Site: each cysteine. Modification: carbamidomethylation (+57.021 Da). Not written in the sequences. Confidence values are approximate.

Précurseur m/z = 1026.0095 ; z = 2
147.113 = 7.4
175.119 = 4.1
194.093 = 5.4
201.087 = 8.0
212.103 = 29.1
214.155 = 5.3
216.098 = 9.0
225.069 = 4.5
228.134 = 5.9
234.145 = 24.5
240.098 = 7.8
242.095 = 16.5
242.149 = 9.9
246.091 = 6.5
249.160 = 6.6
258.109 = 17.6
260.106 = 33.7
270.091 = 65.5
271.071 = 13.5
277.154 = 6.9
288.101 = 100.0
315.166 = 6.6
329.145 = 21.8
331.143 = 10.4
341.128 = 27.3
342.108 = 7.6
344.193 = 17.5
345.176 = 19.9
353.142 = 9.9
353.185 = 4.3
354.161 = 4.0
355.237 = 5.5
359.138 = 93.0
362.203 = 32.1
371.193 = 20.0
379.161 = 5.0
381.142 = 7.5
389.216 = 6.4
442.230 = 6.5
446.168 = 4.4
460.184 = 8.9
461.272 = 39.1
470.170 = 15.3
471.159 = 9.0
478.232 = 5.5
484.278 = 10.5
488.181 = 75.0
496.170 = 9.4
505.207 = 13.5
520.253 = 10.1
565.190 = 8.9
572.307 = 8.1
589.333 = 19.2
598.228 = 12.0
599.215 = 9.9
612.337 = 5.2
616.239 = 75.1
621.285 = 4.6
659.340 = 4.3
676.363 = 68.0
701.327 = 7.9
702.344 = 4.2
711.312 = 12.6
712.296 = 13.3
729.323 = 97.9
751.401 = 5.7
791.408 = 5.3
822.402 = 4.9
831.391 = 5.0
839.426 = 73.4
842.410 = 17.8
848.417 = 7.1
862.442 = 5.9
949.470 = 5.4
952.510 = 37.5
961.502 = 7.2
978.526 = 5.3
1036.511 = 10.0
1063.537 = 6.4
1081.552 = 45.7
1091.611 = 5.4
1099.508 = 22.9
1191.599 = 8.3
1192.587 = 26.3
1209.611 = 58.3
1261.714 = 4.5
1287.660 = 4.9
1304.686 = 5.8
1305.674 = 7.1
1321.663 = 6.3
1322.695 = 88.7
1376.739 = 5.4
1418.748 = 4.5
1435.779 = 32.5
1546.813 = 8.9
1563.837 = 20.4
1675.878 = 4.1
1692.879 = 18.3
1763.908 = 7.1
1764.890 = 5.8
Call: (+26)-NM(ox)AEQIIQEIYSQVQSK
How sure: 25%
Other contenders: none found
Measured neutral mass: 2050.004 Da
Interpreted peaks: 147.113 y(1) | 234.145 y(2) | 362.203 y(3) | 461.272 y(4) | 589.333 y(5) | 676.363 y(6) | 839.426 y(7) | 952.510 y(8) | 1081.552 y(9) | 1209.611 y(10) | 1322.695 y(11) | 1435.779 y(12) | 1563.837 y(13) | 1692.879 y(14) | 1763.908 y(15) | 288.101 b(2) | 359.138 b(3) | 488.181 b(4) | 616.239 b(5) | 729.323 b(6) | 842.410 b(7) | 1099.508 b(9) | 344.193 y(3)-18 | 345.176 y(3)-17 | 572.307 y(5)-17 | 659.340 y(6)-17 | 822.402 y(7)-17 | 1063.537 y(9)-18 | 1191.599 y(10)-18 | 1192.587 y(10)-17 | 1304.686 y(11)-18 | 1305.674 y(11)-17 | 1418.748 y(12)-17 | 1546.813 y(13)-17 | 270.091 b(2)-18 | 341.128 b(3)-18 | 342.108 b(3)-17 | 470.170 b(4)-18 | 471.159 b(4)-17 | 598.228 b(5)-18 | 599.215 b(5)-17 | 711.312 b(6)-18 | 712.296 b(6)-17 | 260.106 a(2) | 331.143 a(3) | 460.184 a(4) | 701.327 a(6) | 201.087 int. AE | 214.155 int. QI-28 | 216.098 int. SQ | 228.134 int. QV | 240.098 int. EQ-18 | 242.149 int. QI | 249.160 int. IY-28 | 258.109 int. EQ | 277.154 int. IY | 315.166 int. SQV | 329.145 int. AEQ | 371.193 int. EQI | 379.161 int. YSQ | 442.230 int. AEQI | 478.232 int. YSQV | 484.278 int. EQII

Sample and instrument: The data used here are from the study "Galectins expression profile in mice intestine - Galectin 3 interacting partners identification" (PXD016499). The sample material stems from Mus musculus. The sample: strain: C57BL/6; material: jejunum enterocytes. The proteins underwent trypsin digestion. The spectra were recorded with HCD fragmentation.